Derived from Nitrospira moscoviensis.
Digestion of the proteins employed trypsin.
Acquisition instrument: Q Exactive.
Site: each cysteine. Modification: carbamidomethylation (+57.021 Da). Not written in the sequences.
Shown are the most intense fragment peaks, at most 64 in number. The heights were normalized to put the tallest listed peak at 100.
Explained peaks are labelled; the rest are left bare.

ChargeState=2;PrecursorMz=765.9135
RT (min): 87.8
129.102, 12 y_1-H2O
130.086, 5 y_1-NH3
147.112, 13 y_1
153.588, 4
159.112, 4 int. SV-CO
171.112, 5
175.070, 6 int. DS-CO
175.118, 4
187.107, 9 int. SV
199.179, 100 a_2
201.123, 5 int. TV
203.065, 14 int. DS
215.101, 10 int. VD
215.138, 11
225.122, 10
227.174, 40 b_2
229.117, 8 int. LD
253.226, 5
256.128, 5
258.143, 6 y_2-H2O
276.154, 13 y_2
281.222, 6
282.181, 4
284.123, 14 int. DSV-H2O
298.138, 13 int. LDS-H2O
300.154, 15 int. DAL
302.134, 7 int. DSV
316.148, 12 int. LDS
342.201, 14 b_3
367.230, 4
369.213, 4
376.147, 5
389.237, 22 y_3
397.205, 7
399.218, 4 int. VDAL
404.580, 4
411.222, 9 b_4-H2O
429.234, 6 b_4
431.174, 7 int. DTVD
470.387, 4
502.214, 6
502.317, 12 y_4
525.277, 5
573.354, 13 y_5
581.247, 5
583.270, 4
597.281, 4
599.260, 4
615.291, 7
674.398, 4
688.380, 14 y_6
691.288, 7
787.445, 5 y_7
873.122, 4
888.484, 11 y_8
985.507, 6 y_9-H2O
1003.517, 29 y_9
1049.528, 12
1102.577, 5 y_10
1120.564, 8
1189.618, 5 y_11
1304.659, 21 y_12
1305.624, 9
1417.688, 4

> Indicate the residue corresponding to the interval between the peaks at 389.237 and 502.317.
The interval measures 113.080 and matches leucine or isoleucine (L/I), residue mass 113.084.

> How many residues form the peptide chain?
A total of 14 residues.

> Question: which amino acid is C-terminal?
Lysine (K).

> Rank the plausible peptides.
LLDSVDTVDALLEK 99%

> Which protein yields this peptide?
Pup deamidase/depupylase (dop, A0A0K2GGI6), residues 484 to 497.

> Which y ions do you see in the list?
y1, y2, y3, y4, y5, y6, y7, y8, y9, y10, y11 and y12.